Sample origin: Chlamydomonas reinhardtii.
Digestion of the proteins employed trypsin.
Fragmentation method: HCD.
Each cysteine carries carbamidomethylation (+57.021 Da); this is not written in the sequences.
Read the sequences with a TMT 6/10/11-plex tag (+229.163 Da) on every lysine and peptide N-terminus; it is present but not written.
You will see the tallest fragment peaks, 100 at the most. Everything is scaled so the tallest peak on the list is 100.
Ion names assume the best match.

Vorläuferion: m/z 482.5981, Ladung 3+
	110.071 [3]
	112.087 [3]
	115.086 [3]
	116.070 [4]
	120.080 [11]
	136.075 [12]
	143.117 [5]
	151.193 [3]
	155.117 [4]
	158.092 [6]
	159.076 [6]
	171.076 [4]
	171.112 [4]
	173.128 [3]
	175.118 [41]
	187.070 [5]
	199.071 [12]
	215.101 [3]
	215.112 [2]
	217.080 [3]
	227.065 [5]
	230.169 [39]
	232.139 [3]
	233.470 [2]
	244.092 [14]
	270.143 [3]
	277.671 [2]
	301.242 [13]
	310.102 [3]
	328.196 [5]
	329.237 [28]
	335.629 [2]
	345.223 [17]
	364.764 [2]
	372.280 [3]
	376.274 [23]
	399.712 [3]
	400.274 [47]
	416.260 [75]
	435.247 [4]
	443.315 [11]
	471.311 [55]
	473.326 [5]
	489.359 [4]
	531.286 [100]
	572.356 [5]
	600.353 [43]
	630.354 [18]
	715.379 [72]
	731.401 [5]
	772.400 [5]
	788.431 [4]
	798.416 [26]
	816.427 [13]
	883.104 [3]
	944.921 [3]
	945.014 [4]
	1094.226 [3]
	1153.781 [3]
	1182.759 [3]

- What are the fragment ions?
  m/z 112.09: imm R-NH3
m/z 143.12: GI-CO internal
m/z 158.09: y_1-NH3
m/z 159.08: DA-CO internal
m/z 171.11: GI internal
m/z 175.12: y_1
m/z 187.07: DA internal
m/z 199.07: DT-H2O internal
m/z 215.10: VD internal
m/z 217.08: DT internal
m/z 230.17: cleaved tag
m/z 244.09: DAG internal
m/z 301.24: a_1
m/z 328.20: y_3-NH3
m/z 329.24: b_1
m/z 345.22: y_3
m/z 372.28: a_2
m/z 400.27: b_2
m/z 416.26: y_4
m/z 443.32: a_3
m/z 471.31: b_3
m/z 531.29: y_5
m/z 572.36: a_4
m/z 600.35: b_4
m/z 630.35: y_6
m/z 715.38: b_5
m/z 731.40: y_7
m/z 788.43: a_6
m/z 798.42: b_6-H2O
m/z 816.43: b_6

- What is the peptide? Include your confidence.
  VAAEDTVDAGIR
Conf.: confident